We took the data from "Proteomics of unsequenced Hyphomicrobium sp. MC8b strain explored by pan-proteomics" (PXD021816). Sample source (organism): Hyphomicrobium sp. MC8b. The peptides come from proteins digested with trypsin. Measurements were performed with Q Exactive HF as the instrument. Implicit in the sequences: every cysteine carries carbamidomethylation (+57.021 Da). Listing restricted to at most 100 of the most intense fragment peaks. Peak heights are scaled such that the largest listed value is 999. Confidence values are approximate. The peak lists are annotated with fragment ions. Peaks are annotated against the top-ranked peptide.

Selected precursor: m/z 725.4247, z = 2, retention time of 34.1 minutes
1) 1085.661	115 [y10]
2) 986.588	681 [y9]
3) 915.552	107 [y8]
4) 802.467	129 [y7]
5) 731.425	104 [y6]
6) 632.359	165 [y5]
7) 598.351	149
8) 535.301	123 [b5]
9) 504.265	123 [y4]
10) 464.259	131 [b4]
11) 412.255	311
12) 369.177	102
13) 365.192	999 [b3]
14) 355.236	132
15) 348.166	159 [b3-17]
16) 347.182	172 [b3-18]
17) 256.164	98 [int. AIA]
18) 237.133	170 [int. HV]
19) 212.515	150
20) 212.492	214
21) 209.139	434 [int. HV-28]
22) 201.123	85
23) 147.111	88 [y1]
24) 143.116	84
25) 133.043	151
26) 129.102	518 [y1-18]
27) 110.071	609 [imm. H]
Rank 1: LNHVAIAVKDLEK (confidence 0.99)
Chemical formula: C65H112N18O19
Calculated monoisotopic mass: 1448.8351 Da
Intensity explained: 78%
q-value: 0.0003
Neutral mass: 1448.835 Da